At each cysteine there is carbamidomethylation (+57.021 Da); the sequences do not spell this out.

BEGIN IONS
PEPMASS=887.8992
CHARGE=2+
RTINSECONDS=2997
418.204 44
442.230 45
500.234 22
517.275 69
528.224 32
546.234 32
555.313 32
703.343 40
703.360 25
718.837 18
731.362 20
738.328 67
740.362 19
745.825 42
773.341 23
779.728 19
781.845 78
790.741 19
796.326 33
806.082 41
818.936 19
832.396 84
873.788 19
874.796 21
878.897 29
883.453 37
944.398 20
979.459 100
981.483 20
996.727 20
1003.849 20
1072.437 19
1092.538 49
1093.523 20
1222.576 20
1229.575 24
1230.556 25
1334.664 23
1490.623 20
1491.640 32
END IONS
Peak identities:
418.204 → y(3)
517.275 → y(4)
703.360 → y(5)
832.396 → y(6)
979.459 → y(7)
1229.575 → y(9)
1490.623 → y(11)
745.825 → y(11)++
546.234 → b(6)
796.326 → b(8)
1072.437 → b(10)
528.224 → b(6)-H2O
878.897 → prec-H2O++
Rank 1: AGGVTCSYFEWVQDR
Est. probability: 0.99
Runners-up: none close
Modified residues: only the fixed ones | Chemical formula: C78H111N21O25S | Calculated mass: 1773.7781 Da | Precursor error: +3.3 ppm | Matched intensity: 41% | Backbone bonds with an ion: 7 of 14 | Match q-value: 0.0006 | Termini: one end was not made by the enzyme | Order not fixed by the main ion series: A1-V4, T5-C6, S7-Y8, Q13-R15

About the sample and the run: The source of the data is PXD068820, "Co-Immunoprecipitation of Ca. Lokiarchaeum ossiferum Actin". Source species: Candidatus Lokiarchaeum ossiferum. Sample details: material: formaldehyde-crosslinked cell lysate; treatment: anti-Lokiactin antibody pull-down; extract: immunoprecipitation, on-bead digest. Digestion of the proteins employed trypsin. Data acquired on timsTOF HT.